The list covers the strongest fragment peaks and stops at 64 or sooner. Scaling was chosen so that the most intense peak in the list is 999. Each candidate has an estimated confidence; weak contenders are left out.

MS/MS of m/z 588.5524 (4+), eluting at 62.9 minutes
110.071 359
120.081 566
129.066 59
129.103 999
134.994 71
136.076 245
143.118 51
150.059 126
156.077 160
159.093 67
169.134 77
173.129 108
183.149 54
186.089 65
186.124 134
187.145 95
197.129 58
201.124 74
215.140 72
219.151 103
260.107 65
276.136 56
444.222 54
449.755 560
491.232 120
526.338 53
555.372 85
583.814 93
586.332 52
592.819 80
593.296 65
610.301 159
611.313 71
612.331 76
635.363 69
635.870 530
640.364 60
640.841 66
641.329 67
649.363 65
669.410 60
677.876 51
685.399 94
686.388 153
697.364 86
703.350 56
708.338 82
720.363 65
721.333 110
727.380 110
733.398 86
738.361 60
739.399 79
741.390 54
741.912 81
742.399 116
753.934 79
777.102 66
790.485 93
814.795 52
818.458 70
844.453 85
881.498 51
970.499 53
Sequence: AGVDRLDKDLTIGQMQGKFQM
Match confidence: confident, 99%
Close rivals: -
PTMs: none
Chemical formula: C100H167N29O32S2
Calculated monoisotopic mass: 2350.1773 Da
Mass error: +1.3 ppm
Matched intensity: 24%
Bond coverage: 10 of 20
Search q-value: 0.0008
Source protein: Protein phosphatase methylesterase 1 (PPME1, Q9Y570)
Position in protein: 321-341
Protein's organism: Homo sapiens
Labelled peaks:
120.08,immonium F
129.07,b2+
150.06,y1+
260.11,y2-H2O+
583.81,b11-H2O++
592.82,b11++
610.30,y5+
640.36,b12-H2O++
640.84,b12-NH3++
649.36,b12++
677.88,b13++
721.33,y6-NH3+
727.38,b7+
733.40,b14-NH3++
738.36,y6+
741.91,b14++
970.50,b9+

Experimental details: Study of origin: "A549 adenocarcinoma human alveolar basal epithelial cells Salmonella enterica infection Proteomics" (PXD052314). Species in the dataset: Escherichia coli and Homo sapiens. Conditions of this sample: strain: A549; material: cells. The peptides under study were measured in the absence of a protease digestion step. The measurements used Orbitrap Exploris 480 as the mass spectrometer and HCD for fragmentation.